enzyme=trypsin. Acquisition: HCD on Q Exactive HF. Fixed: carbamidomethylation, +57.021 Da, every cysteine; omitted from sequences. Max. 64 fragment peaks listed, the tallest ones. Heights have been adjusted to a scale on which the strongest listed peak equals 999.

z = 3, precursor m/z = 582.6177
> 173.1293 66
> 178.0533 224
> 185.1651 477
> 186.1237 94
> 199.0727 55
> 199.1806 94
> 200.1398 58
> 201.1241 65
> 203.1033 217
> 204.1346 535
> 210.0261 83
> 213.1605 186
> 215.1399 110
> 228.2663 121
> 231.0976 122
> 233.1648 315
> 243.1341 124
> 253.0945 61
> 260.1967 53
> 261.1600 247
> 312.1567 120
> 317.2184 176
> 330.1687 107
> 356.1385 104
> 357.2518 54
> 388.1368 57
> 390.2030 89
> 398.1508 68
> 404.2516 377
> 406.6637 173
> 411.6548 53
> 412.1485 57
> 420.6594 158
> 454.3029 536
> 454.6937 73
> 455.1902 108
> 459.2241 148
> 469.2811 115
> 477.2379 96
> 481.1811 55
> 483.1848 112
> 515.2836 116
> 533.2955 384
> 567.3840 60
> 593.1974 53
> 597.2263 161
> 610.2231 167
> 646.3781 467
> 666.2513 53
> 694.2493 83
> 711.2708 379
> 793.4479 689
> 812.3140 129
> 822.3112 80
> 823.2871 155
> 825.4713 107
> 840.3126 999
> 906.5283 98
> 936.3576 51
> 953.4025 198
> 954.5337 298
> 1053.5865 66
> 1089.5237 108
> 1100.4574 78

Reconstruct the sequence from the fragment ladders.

The 3+ precursor ion, m/z 582.6177, has neutral mass 1744.831 Da.

Take water plus a proton (19.018) as the start and read the y series from the C-terminus:
y2 204.1346: +185.1168 = tentatively G + K, order unknown
y3 317.2184: +113.0838 = L/I
y4 404.2516: +87.0332 = S
y5 533.2955: +129.0439 = E
y6 646.3781: +113.0826 = L/I
y7 793.4479: +147.0698 = F
y8 906.5283: +113.0804 = L/I
Remainder from the last y ion to MH+: 839.31 = residues not identified by this step

The b ladder begins at 1.007 (a proton) and is read from the N-terminus:
b2 231.0976: +230.0903 = tentatively E + T, or M + V, order unknown
b4 483.1848: +252.0872 = tentatively D + H, order unknown
b5 597.2263: +114.0415 = N
b6 711.2708: +114.0445 = N
b7 840.3126: +129.0418 = E
b8 953.4025: +113.0899 = L/I
b9 1100.4574: +147.0549 = F

That gives {230.0903}{252.0872}NNELFLESL{185.1168}; these steps do not settle the rest. Leu and Ile weigh the same, so both are written L.

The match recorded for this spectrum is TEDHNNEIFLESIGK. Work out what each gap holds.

TE weighs 230.090, for the gap of 230.0903.
DH weighs 252.086, for the gap of 252.0872.
GK weighs 185.116, for the gap of 185.1168.
Total: 1744.827 Da calculated, 1744.831 Da from the precursor.

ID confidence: confident
Ions assigned:
- 173.13: internal SI-CO
- 186.12: y2-H2O
- 201.12: internal SI
- 203.10: a2
- 204.13: y2
- 215.14: internal EI-CO
- 231.10: b2
- 233.16: internal IF-CO
- 243.13: internal EI
- 253.09: internal DH
- 261.16: internal IF
- 312.16: internal LES-H2O
- 317.22: y3
- 330.17: internal LES
- 356.14: b6 2+
- 390.20: internal EIF
- 404.25: y4
- 411.65: b7-H2O 2+
- 412.15: b7-NH3 2+
- 420.66: b7 2+
- 455.19: a4
- 477.24: internal FLES
- 481.18: internal DHNN
- 483.18: b4
- 515.28: y5-H2O
- 533.30: y5
- 597.23: b5
- 646.38: y6
- 694.25: b6-NH3
- 711.27: b6
- 793.45: y7
- 812.31: a7
- 823.29: b7-NH3
- 840.31: b7
- 906.53: y8
- 953.40: b8
- 1100.46: b9